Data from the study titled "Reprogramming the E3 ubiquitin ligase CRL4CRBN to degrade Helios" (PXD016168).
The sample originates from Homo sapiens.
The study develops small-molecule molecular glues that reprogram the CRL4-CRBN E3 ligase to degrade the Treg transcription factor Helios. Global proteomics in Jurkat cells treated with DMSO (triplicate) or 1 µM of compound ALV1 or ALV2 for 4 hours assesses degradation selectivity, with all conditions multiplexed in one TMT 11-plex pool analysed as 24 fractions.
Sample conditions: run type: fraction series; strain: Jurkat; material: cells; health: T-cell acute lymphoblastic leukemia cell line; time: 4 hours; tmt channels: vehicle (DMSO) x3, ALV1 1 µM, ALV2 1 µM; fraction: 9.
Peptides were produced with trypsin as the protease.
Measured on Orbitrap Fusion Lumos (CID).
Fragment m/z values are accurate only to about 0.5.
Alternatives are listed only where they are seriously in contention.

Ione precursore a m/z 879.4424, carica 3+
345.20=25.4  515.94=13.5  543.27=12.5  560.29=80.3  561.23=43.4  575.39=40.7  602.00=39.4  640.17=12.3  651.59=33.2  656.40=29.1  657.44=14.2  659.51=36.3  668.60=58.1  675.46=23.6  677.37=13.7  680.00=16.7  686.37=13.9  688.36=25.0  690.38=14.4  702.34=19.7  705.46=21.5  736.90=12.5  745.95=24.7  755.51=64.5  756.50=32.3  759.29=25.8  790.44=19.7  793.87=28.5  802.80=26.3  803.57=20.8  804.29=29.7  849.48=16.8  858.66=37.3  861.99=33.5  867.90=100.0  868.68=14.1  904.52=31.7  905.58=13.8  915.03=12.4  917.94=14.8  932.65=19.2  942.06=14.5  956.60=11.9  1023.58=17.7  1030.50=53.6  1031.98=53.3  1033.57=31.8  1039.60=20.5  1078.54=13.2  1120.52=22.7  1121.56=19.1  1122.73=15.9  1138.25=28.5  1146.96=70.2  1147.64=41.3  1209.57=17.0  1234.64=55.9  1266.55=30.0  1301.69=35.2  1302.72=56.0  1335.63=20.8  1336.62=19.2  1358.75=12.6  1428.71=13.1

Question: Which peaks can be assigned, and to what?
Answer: {"y(3) +PSK[TMT6plex]": 560.29, "y(4) +D": 675.46, "y(5) +D": 790.44, "y(6) +N": 904.52, "y(7) +E": 1033.57, "y(8) +S": 1120.52, "y(10)^2+ +GT": 640.17, "y(11) +G": 1335.63, "y(11)^2+": 668.60, "y(14)^2+ +DGV": 804.29, "b(3) +[TMT6plex]-AEL": 543.27, "b(4) +L": 656.40, "b(5) +V": 755.51, "b(7) +QM[Oxidation]": 1030.50, "b(10) +DGV": 1301.69, "b(10)^2+": 651.59, "b(11) +G": 1358.75, "b(11)^2+": 680.00, "b(13)^2+ +GT": 759.29, "b(14)^2+ +S": 802.80, "y(16)-H2O^2+": 932.65, "b(16)-H2O^2+": 915.03, "b(19)-H2O^2+": 1078.54, "b(4) isotope": 657.44, "b(5) isotope": 756.50, "y(6) isotope": 905.58, "y(8) isotope": 1121.56, "y(11) isotope": 1336.62}

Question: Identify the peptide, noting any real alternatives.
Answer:
1. [TMT6plex]-AELLVQM[Oxidation]DGVGGTSENDDPSK[TMT6plex] | very high, 99%

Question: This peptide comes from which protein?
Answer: Katanin p60 ATPase-containing subunit A1 (KATNA1, O75449), residues 331 to 351.

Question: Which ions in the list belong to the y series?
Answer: y3, y4, y5, y6, y7, y8, y10, y11 and y14.